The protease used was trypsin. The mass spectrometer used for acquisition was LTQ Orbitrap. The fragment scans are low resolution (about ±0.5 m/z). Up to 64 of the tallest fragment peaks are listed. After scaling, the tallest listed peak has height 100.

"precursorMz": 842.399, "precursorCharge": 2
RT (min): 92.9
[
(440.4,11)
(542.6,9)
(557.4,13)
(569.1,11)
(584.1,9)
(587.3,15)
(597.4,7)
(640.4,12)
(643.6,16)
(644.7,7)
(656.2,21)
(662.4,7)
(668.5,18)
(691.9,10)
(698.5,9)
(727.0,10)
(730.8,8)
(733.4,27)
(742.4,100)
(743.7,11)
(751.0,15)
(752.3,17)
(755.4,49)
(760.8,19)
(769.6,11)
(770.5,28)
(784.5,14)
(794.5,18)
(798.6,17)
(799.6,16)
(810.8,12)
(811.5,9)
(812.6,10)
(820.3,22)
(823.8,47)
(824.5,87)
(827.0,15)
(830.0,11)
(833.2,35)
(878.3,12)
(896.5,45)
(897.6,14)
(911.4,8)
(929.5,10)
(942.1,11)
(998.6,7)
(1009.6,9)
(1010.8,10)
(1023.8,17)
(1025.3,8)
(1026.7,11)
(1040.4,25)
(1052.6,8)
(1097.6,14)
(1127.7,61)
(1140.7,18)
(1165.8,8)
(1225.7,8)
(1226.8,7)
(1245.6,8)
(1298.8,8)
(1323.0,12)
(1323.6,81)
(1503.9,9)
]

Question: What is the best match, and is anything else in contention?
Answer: SLC[Carbamidomethyl]PVSWVSAWDDR[Label:13C(6)]
Match confidence: 0.99

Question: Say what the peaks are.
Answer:
ion	m/z
b5	557.4
y4	597.4
y11^2	662.4
y5	668.5
y12^2	742.4
y6	755.4
parent-H2O^2	833.2
b8-H2O	911.4
b8	929.5
b9-H2O	998.6
y8	1040.4
y9	1127.7
y11	1323.6
b13	1503.9

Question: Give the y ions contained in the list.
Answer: y4, y5, y6, y8, y9, y11 and y12.

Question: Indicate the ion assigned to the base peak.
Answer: The ion at m/z 742.4 is y12^2, corresponding to the last 12 residues (CPVSWVSAWDDR), charge 2+.

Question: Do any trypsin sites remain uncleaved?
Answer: None were missed.